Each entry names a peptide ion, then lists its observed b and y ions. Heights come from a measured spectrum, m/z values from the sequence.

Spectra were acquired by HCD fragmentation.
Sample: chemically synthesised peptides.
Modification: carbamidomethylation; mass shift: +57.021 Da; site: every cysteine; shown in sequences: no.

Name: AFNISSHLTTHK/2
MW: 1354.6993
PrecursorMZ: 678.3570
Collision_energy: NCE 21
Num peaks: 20
147.113 18 y1
219.113 17 b2
333.156 54 b3
385.219 10 y3
446.240 30 b4
486.267 24 y4
533.272 14 b5
569.304 96 y10^2
599.351 14 y5
605.304 34 b11^2
642.838 19 y11^2
736.410 15 y6
757.363 19 b7
823.442 27 y7
870.447 25 b8
910.474 100 y8
971.495 20 b9
1023.558 21 y9
1137.601 12 y10
1209.601 18 b11

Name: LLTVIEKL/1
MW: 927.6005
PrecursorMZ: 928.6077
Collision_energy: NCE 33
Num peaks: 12
227.175 44 b2
260.197 46 y2
328.223 100 b3
389.239 36 y3
427.292 99 b4
502.324 44 y4
540.376 24 b5
601.392 12 y5
669.418 12 b6
702.440 18 y6
797.513 7 b7
815.524 11 y7

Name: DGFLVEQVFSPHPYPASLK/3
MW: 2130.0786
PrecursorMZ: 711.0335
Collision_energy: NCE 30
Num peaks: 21
147.113 33 y1
320.124 100 b3
347.229 5 y3
433.208 41 b4
456.751 21 y8^2
505.277 8 y9^2
515.319 18 y5
532.277 13 b5
548.793 13 y10^2
622.327 26 y11^2
671.861 15 y12^2
678.382 13 y6
735.891 21 y13^2
775.435 46 y7
800.412 79 y14^2
849.946 49 y15^2
906.488 28 y16^2
912.494 10 y8
1009.547 31 y9
1096.579 18 y10
1243.647 15 y11

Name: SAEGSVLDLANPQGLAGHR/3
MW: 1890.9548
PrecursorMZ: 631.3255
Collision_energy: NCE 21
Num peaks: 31
159.076 54 b2
175.119 1 y1
288.119 21 b3
345.140 8 b4
369.199 4 y3
418.230 22 y8^2
432.173 8 b5
440.236 5 y4
475.252 12 y9^2
510.770 15 y10^2
531.241 11 b6
553.320 2 y5
567.312 17 y11^2
610.342 7 y6
624.826 61 y12^2
644.325 5 b7
681.368 100 y13^2
730.902 40 y14^2
738.401 1 y7
759.352 4 b8
774.418 25 y15^2
802.929 95 y16^2
835.453 16 y8
859.429 7 b18^2
867.450 76 y17^2
872.436 3 b9
902.969 2 y18^2
943.473 2 b10
949.496 5 y9
1020.533 3 y10
1057.516 2 b11

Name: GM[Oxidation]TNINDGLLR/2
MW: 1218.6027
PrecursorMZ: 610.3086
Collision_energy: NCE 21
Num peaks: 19
175.119 23 y1
205.064 63 b2
288.203 23 y2
306.112 26 b3
401.287 5 y3
420.155 14 b4
458.309 19 y4
508.280 25 y9^2
533.239 39 b5
573.336 22 y5
581.798 7 y10^2
647.282 4 b6
687.378 100 y6
762.309 5 b7
800.462 37 y7
914.505 39 y8
932.414 6 b9
1015.553 86 y9
1045.498 4 b10

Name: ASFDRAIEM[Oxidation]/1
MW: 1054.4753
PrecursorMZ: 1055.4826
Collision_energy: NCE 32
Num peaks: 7
295.096 5 y2
421.172 6 b4
577.273 43 b5
635.318 27 y5
648.310 12 b6
761.394 12 b7
890.437 100 b8

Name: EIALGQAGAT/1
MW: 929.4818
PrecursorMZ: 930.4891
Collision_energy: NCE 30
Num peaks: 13
243.134 28 b2
314.171 100 b3
319.161 15 y4
427.255 21 b4
447.220 15 y5
484.277 11 b5
504.241 17 y6
612.335 25 b6
617.325 21 y7
683.372 30 b7
688.362 13 y8
740.394 20 b8
811.431 19 b9

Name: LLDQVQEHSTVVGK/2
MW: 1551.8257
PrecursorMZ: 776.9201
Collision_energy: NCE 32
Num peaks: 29
147.113 21 y1
204.134 100 y2
227.175 41 b2
303.203 56 y3
342.202 25 b3
402.271 8 y4
470.261 21 b4
503.319 13 y5
542.293 8 y10^2
569.329 11 b5
576.288 4 b10^2
590.351 23 y6
606.323 16 y11^2
663.836 52 y12^2
697.388 3 b6
720.378 27 y13^2
727.410 35 y7
826.430 6 b7
856.452 34 y8
963.489 12 b8
984.511 53 y9
1050.521 8 b9
1083.579 41 y10
1151.569 18 b10
1211.638 12 y11
1250.638 23 b11
1326.665 38 y12
1349.706 25 b12
1406.727 5 b13